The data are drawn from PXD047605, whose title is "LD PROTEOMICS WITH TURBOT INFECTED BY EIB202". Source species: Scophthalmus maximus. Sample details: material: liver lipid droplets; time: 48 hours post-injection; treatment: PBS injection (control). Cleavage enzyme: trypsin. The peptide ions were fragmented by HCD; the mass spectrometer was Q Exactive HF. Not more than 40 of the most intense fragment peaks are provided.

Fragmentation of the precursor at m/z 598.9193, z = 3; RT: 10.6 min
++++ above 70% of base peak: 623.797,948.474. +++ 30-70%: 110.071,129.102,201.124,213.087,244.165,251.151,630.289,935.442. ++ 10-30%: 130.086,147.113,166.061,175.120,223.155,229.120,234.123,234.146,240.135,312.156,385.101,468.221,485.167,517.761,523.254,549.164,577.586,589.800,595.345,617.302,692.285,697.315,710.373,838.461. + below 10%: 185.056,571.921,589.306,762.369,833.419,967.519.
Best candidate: DN[Deamidated]GNM[Oxidation]PDVPAHPC[Carbamidomethyl]EPK
Certainty: high, 85%
Also possible: other - very low, 15%
Formula: C73H111N21O28S2; Calculated mass: 1793.7349 Da; Precursor mass error: +0.7 ppm; Intensity explained: 56%; Bond coverage: 7 of 15; Species: Scophthalmus maximus; Residues the ladder does not order: D1-N4, P6-D7, P9-H11, P12-E14
Interpreted peaks:
  623.797 y11(2+)
  935.442 y8
  630.289 y5
  129.102 y1-H2O
  213.087 internal PD
  110.071 immonium H
  244.165 y2
  468.221 y8(2+)
  517.761 y9(2+)
  147.113 y1
  312.156 internal PDV
  617.302 internal PDVPAH
  697.315 y12(2+)
  549.164 b5
  577.586 parent-CH4SO(3+)
  130.086 y1-NH3
  385.101 b4-NH3
  692.285 internal PAHPC[Carbamidomethyl]E